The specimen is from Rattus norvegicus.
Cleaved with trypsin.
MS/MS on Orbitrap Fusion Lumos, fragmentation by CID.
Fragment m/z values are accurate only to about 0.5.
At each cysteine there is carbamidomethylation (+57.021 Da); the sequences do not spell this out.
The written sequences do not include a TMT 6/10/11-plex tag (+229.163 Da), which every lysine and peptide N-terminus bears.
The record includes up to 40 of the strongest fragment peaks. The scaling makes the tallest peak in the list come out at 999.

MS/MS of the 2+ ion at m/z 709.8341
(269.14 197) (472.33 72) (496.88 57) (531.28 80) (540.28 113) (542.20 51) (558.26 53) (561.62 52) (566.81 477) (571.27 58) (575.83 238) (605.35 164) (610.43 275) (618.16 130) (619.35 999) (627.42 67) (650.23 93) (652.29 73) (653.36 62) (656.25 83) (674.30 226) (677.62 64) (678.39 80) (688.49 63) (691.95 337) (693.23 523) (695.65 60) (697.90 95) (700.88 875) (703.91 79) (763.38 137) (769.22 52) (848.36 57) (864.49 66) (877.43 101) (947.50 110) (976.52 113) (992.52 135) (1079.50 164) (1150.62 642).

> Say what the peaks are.
mz,ion
269.14,y2
542.20,y5
656.25,y6
769.22,y7
650.23,b3
763.38,b4
877.43,b5
992.52,b6
1079.50,b7
1150.62,b8
700.88,p-H2O^2

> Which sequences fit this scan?
EYQLNDSASY - 0.99

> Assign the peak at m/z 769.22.
m/z 769.22 is y7: the last 7 residues (LNDSASY), charge 1+.